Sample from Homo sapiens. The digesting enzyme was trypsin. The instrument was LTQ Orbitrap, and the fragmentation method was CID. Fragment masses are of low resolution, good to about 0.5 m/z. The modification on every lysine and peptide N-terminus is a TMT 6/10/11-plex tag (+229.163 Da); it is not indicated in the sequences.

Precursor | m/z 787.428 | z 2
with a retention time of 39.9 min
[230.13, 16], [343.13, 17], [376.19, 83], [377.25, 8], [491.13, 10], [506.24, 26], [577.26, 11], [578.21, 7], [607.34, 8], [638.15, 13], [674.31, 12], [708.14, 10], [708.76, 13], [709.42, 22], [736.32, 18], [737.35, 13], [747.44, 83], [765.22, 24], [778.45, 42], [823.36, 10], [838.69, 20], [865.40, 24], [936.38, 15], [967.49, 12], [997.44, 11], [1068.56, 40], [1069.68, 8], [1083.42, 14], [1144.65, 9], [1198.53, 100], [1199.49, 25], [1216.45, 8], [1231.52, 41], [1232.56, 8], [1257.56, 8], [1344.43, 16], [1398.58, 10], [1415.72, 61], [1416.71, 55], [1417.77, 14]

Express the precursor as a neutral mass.
Using (m/z − 1.00728) × 2, the mass is 1572.841 Da.

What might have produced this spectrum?
* LYTEEAFDK 99%

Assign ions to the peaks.
  343.13 b1
  376.19 y1
  377.25 y1 M+1
  491.13 y2
  506.24 b2
  607.34 b3
  638.15 y3
  709.42 y4
  736.32 b4
  778.45 prec-H2O++
  865.40 b5
  936.38 b6
  967.49 y6
  1068.56 y7
  1069.68 y7 M+1
  1083.42 b7
  1198.53 b8
  1199.49 b8 M+1
  1231.52 y8
  1232.56 y8 M+1

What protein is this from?
Probable ATP-dependent RNA helicase DHX35 (DHX35, Q9H5Z1), residues 405 to 413.

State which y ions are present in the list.
y1, y2, y3, y4, y6, y7 and y8.

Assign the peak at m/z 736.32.
The peak at m/z 736.32 is the ion b4, which here means the first 4 residues (LYTE), charge 1+.